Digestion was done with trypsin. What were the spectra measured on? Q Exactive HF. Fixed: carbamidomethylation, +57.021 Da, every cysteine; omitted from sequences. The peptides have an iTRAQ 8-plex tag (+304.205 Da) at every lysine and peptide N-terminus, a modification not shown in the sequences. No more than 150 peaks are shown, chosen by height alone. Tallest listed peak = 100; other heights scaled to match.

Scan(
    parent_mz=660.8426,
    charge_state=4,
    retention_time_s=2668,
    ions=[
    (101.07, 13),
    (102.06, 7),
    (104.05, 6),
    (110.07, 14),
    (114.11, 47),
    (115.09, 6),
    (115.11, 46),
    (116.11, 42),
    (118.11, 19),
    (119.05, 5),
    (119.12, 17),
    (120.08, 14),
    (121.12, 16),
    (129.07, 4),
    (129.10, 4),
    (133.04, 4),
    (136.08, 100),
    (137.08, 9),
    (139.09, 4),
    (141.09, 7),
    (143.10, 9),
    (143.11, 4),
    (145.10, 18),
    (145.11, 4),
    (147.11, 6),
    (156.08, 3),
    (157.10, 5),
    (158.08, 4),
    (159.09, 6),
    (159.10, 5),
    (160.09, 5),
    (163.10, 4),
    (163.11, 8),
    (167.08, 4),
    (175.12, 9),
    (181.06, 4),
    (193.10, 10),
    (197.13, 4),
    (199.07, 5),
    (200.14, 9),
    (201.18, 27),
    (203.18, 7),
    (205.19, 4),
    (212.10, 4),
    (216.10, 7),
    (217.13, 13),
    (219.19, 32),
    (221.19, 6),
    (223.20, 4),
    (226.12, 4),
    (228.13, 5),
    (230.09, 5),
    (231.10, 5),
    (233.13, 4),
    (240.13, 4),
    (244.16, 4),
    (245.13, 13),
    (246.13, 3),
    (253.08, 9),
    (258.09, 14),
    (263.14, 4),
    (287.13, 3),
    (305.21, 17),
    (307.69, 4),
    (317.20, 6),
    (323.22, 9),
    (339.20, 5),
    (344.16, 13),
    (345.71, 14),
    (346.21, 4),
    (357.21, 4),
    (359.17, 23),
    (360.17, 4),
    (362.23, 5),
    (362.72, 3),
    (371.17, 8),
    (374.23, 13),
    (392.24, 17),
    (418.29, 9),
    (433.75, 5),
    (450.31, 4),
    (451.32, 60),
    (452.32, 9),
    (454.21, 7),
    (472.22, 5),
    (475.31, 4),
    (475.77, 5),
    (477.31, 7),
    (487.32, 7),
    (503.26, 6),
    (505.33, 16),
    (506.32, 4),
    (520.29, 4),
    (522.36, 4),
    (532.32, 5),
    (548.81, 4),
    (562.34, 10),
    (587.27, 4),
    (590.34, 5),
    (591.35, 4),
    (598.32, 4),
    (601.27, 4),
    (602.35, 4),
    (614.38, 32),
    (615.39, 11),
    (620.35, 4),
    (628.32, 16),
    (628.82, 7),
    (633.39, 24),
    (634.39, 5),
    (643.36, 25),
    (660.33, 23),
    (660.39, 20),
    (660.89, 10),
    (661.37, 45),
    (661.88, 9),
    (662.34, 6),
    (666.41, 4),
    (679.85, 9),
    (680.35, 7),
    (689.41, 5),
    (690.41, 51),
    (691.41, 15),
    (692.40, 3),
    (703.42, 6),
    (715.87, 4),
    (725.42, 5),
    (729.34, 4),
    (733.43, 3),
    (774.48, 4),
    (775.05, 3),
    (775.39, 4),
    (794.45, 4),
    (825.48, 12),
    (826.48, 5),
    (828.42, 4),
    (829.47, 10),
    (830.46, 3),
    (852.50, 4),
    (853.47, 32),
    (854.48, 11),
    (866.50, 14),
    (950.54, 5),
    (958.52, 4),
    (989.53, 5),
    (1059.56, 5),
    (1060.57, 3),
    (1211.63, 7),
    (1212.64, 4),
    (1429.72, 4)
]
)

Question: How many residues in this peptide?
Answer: The peptide has 17 residues.

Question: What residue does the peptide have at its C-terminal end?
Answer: Lysine, written K.

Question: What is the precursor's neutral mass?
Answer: Result 2639.341 Da; calc: (m/z − 1.00728) × 4.

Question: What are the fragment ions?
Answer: immonium Q = 101.07, immonium E = 102.06, reporter ion = 114.11, reporter ion = 115.11, reporter ion = 116.11, reporter ion = 118.11, reporter ion = 119.12, reporter ion = 121.12, immonium C(cam) = 133.04, immonium Y = 136.08, immonium Y 13C = 137.08, y2²⁺ = 307.69, PFN internal = 359.17, PFN internal 13C = 360.17, PCL internal = 371.17, b1 = 392.24, y1 = 451.32, y1 13C = 452.32, b2-H2O = 487.32, b2 = 505.33, PCLTE internal = 601.27, y2 = 614.38, y2 13C = 615.39, b3 = 633.39, b3 13C = 634.39, b4 = 690.41, b4 13C = 691.41, y3-NH3 = 725.42, PFNPCL internal = 729.34, a5 = 825.48, a5 13C = 826.48, y4 = 829.47, b5 = 853.47, b5 13C = 854.48, y5 = 958.52, y6 = 1059.56, y6 13C = 1060.57, b8 = 1211.63, b8 13C = 1212.64, y9 = 1429.72

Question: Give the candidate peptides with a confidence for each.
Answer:
  SLQGYPFNPCLTESQYK | confident